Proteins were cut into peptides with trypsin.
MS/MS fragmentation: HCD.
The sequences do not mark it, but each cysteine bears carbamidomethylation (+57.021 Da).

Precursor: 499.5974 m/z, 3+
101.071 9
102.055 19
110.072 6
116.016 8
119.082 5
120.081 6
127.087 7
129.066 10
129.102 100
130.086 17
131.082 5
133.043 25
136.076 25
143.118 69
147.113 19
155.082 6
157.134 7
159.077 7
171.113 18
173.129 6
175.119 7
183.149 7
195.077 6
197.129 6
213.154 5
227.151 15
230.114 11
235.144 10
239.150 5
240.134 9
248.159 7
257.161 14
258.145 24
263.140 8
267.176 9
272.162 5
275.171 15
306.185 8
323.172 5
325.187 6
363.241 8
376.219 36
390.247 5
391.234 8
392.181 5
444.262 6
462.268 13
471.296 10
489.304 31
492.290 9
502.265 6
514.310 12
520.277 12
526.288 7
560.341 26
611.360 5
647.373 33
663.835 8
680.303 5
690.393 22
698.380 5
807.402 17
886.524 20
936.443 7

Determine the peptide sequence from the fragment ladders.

With a charge of 3+, the precursor at m/z 499.5974 amounts to 1495.770 Da as a neutral molecule.

y series read C-terminus first; origin at water plus a proton (19.018):
y1 147.113: +128.095 = K
y2 275.171: +128.058 = Q
y3 376.219: +101.048 = T
y4 489.304: +113.085 = L/I
y5 560.341: +71.037 = A
y6 647.373: +87.032 = S
y7 807.402: +160.029 = C(+57.02)
y8 936.443: +129.041 = E
Subtracting the last y ion from MH+: 560.33 = a gap that this step does not resolve

b series, reading in from the N-terminus, initial value a proton (1.007):
b2 171.113: +170.106 = possibly A + V, or G + L/I (order not shown)
b4 462.268: +291.155 = possibly K + Y (order not shown)

Between the cleavages of b 462.268 and y 936.443, by the precursor mass: 99.07 = V

That gives [170.106][291.155]VECSALTQK; these steps do not settle the rest. I and L are not distinguished.

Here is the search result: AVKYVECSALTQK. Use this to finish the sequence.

170.106 Da is AV, whose residues add up to 170.106.
291.155 Da is KY, whose residues add up to 291.158.
Calculated mass 1495.770 Da; observed 1495.770 Da.

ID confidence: 99%
Labelled peaks: y1-H2O = 129.102, a2 = 143.118, y3 = 376.219, y6 = 647.373, y4 = 489.304, y5 = 560.341, Imm-Y = 136.076, Imm-C(cam) = 133.043, y2-NH3 = 258.145, y1 = 147.113, Imm-E = 102.055, b2 = 171.113, y7 = 807.402, y1-NH3 = 130.086, y2 = 275.171, y2-H2O = 257.161, b4 = 462.268, int KYVE = 520.277, int TQ = 230.114, y4-H2O = 471.296, int YV-CO = 235.144, Imm-Q = 101.071, int VKY = 391.234, y11²⁺ = 663.835, int YV = 263.140, int SA = 159.077, y8 = 936.443, b4-H2O = 444.262, y5-NH3²⁺ = 272.162, int YVE = 392.181, int SA-CO = 131.082